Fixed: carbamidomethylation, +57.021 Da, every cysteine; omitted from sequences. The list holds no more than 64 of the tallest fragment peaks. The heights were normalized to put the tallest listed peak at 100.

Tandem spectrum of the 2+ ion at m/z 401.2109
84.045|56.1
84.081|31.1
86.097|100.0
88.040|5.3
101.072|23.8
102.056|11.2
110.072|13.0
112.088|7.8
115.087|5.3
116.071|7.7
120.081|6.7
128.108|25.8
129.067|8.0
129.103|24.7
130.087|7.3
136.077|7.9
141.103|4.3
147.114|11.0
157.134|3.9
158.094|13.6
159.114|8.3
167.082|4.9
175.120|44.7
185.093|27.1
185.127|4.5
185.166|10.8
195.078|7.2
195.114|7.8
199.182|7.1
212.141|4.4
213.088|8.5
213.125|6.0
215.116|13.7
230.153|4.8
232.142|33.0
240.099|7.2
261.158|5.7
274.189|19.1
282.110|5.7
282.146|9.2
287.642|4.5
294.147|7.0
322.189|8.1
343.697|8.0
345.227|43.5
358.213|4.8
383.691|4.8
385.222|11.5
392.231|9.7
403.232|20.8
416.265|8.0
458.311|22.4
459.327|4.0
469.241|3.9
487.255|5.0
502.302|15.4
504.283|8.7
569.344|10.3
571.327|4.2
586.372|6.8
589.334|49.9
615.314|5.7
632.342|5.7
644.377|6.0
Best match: DPSVEVR
Confidence in the match: 99%
Formula: C33H56N10O13; Monoisotopic mass: 800.4028 Da; Mass error: +5.5 ppm; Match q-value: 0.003; Neutral mass: 800.407 Da; Cleavage: one end was not made by the enzyme
Ions assigned: imm. E-H2O (84.045); y5+ (589.334); y1+ (175.120); a2+ (185.093); y3+ (403.232); y2+ (274.189); y4+ (502.302); y1-NH3+ (158.094); y3-H2O+ (385.222); imm. E (102.056); b2+ (213.088); y6++ (343.697); imm. R-NH3 (112.088); b2-H2O+ (195.078); b3-H2O+ (282.110); a1+ (88.040); y5-H2O+ (571.327)

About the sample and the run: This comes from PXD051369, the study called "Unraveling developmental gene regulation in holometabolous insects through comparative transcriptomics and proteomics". Species: Bombyx mori. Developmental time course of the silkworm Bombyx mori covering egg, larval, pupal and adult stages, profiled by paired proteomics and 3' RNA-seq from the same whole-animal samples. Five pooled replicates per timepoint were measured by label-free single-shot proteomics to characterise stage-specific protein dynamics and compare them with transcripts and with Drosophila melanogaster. Sample details: material: whole animal; time: egg, freshly laid (white); stage: egg. Peptides were produced with trypsin as the protease. Instrument: Orbitrap Exploris 480; fragmentation: HCD.